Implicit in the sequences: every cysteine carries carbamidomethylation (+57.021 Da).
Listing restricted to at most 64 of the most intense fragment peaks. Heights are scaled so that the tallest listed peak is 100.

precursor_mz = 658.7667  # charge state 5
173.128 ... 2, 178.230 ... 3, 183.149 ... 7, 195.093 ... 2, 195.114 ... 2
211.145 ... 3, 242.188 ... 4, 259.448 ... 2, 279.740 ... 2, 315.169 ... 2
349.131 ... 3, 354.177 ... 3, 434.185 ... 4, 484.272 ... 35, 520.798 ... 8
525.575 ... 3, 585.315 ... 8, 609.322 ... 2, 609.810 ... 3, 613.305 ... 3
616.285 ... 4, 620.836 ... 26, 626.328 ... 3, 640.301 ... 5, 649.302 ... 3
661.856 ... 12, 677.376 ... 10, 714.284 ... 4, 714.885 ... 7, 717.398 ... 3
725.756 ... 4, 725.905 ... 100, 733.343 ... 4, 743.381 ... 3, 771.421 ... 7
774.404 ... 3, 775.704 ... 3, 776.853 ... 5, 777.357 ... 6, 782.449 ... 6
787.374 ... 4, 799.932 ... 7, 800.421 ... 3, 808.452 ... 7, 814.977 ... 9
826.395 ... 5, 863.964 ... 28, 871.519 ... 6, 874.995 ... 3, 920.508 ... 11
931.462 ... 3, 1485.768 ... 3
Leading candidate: LKPGKS[Phospho]LPLGVEELGQLPLAEGPCGRPLRK
ID confidence: 0.90
Other possibilities: none close
Mods: phosphorylation on S6 | Calculated monoisotopic mass: 3288.7782 Da | Error: +5.8 ppm | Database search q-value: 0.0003 | Protein: Regulator of G-protein signaling 14 (Rgs14, P97492) | Location: 213-242 | Measured neutral mass: 3288.797 Da
Peak identities: 725.905 is y13^2, 484.272 is y13^3, 863.964 is b16^2, 620.836 is y11^2, 920.508 is b17^2, 677.376 is y12^2, 814.977 is b16-98^2, 520.798 is y9^2, 585.315 is y10^2, 183.149 is internal-LP-28, 771.421 is b14^2, 714.885 is b13^2, 799.932 is b15^2, 782.449 is y14^2, 871.519 is b17-98^2, 242.188 is b2, 874.995 is y16^2, 1485.768 is b28-17^2, 211.145 is internal-LP, 717.398 is y13-17^2

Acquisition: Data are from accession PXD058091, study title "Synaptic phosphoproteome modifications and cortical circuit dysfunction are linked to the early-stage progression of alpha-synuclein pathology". Sample organism: Mus musculus. Sample details: strain: C57; material: sensorimotor cortex homogenate; treatment: alpha-synuclein preformed fibrils; time: 3 months post-injection; extract: phosphopeptide enrichment (PolyMAC). Peptides were generated by digestion with trypsin. Spectra were acquired by HCD fragmentation; the instrument was Orbitrap Fusion Lumos.